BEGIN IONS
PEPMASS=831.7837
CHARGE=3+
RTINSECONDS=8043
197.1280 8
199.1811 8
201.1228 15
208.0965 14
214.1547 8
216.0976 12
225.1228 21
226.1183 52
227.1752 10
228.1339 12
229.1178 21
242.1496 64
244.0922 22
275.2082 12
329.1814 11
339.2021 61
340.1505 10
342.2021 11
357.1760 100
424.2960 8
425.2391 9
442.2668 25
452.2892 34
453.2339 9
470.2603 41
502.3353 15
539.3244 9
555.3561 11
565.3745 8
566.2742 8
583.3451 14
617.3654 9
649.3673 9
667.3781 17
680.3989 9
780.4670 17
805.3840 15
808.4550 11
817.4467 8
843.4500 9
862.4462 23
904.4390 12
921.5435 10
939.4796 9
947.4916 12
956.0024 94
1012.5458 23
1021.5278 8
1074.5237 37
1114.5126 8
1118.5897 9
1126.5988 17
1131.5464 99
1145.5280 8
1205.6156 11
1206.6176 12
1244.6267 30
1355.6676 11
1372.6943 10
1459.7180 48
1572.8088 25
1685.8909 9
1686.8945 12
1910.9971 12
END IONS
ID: LQDILPQIISQLGPDNMDNLKK
Conf.: 99%
Modifications: none
Elemental formula: C109H185N29O35S
Theoretical neutral mass: 2492.3309 Da
Share of listed intensity explained: 87%
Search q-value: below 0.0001
Neutral mass: 2492.329 Da
Order not shown by the fragments: L1-Q2, P14-D15, N16-M17, N19-L20
Ion assignments:
  357.1760 b3
  1131.5464 y10
  956.0024 y17 2+
  242.1496 b2
  339.2021 internal-LPQ
  226.1183 internal-PQ
  1459.7180 y13
  470.2603 b4
  1074.5237 y9
  452.2892 internal-ILPQ
  1244.6267 y11
  1572.8088 y14
  442.2668 a4
  862.4462 y7
  1012.5458 y18 2+
  244.0922 internal-QD
  225.1228 b2-NH3
  229.1178 internal-DI
  780.4670 a7
  667.3781 internal-PQIISQ
  1126.5988 y20 2+
  502.3353 y4
  201.1228 internal-IS
  583.3451 b5
  216.0976 internal-SQ
  1686.8945 y15 iso1
  947.4916 y17-NH3 2+
  1910.9971 y17
  275.2082 y2
  228.1339 internal-NL
  342.2021 internal-DIL
  329.1814 a3
  1355.6676 y12-NH3
  808.4550 b7
  1372.6943 y12
  340.1505 b3-NH3
  921.5435 b8
  227.1752 internal-IL
  453.2339 b4-NH3
  680.3989 b6
  617.3654 y5
  1685.8909 y15
  843.4500 y15 2+
  214.1547 a2
  566.2742 y10 2+
  199.1811 internal-IL-CO
  1114.5126 y10-NH3

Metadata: Sample organism: Arabidopsis thaliana. Seedlings grown 8 days in liquid medium, labelled 6 h with 100 µM biotin (optionally 1 h cycloheximide pre-treatment); streptavidin purification of biotinylated proteins, on-bead trypsin digestion; EASY-nLC 1000 with Q Exactive Plus. Conditions of this sample: material: seedlings; time: 8 days growth, 6 h biotin labelling; medium: liquid medium; extract: streptavidin-purified biotinylated proteins, on-bead trypsin digest. The peptides result from digestion with trypsin. The mass spectrometer was Q Exactive Plus.